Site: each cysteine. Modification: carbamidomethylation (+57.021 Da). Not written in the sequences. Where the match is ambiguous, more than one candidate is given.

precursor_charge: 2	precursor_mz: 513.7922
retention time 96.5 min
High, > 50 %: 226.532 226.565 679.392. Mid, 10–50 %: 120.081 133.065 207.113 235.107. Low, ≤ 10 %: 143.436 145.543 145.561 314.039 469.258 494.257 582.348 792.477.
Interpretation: SFLPLFFR
Confidence: 99%
Modifications: none | Chemical formula: C53H75N11O10 | Share of listed intensity explained: 40% | Backbone bonds with an ion: 3 of 7 | Observed mass: 1025.570 Da | Stretches of unproven order: S1-F2, P4-L5, F6-R8
Matched peaks: 469.258 -> y3; 679.392 -> y5; 792.477 -> y6; 235.107 -> b2; 207.113 -> a2; 120.081 -> imm(F)

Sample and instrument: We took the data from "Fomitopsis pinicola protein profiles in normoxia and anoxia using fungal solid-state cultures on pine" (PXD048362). The biological material was derived from Fomitopsis pinicola. Proteins run briefly into SDS-PAGE, excised as a single band, trypsin digested; peptides analysed by LC-MS/MS on an Orbitrap (Q-Exactive HF / Exploris 480). Cleaved with trypsin. MS used: Orbitrap Exploris 480.